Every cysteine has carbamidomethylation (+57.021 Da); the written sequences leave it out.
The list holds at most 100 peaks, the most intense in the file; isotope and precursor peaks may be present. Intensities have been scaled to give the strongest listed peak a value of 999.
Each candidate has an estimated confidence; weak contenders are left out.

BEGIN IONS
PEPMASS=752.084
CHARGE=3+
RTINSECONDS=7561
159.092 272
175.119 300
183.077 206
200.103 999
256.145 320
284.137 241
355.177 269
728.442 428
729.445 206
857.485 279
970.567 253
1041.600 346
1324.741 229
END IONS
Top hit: AQLFASGVGVPWALEAQQLLR (prob. 90%)
PTMs: none
Chemical formula: C104H164N28O28
Backbone bonds with an ion: 7 of 20
Observed mass: 2253.230 Da
Residues the ladder does not order: A1-Q2, L3-V10, P11-W12, A16-L20
Peak annotations:
y1	175.119
y6	728.442
y7	857.485
y8	970.567
y9	1041.600
y11	1324.741
b2	200.103
b2-NH3	183.077
int PW-CO	256.145
int PW	284.137
int PWA	355.177
Imm-W	159.092
y6 isotope	729.445

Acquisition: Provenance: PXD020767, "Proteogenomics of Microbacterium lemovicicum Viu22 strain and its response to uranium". Sample source (organism): Microbacterium sp. LEw-1055. The sample: strain: Viu22. Protein cleavage by trypsin. The data come from Q Exactive HF.